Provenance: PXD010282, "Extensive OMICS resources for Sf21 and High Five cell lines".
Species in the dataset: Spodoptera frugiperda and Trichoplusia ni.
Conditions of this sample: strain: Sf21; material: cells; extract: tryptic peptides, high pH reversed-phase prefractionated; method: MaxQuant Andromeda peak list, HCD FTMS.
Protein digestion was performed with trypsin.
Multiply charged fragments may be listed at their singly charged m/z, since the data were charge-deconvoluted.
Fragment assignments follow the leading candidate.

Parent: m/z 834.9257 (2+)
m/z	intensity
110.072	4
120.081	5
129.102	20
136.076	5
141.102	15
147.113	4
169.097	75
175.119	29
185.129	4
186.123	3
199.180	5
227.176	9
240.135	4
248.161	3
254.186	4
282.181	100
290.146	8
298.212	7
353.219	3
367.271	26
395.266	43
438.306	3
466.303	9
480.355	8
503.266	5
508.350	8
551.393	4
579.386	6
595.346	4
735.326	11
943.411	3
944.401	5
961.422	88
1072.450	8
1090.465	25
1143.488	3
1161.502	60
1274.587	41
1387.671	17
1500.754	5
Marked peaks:
282.181 b3
961.422 y8
169.097 b2
1161.502 y10
395.266 b4
1274.587 y11
175.119 y1
367.271 a4
1090.465 y9
1387.671 y12
141.102 a2
735.326 y6
227.176 internal-LL
480.355 a5
290.146 y2
1072.450 y9-H2O
508.350 b5
298.212 internal-ALL
579.386 b6
199.180 internal-LL-CO
1500.754 y13
944.401 y8-NH3
185.129 internal-AL
254.186 a3
551.393 a6
1143.488 y10-H2O
943.411 y8-H2O
Suggested sequence: PALLLAEPESTQEDR
Confidence: 99%
Not ruled out: n/a
Elemental formula: C71H117N19O27 | Monoisotopic mass: 1667.8366 Da | Error: +0.1 ppm | Bond coverage: 9 of 14 | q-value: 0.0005 | Precursor neutral mass: 1667.837 Da | Order not shown by the fragments: P1-A2, P8-E9, S10-E13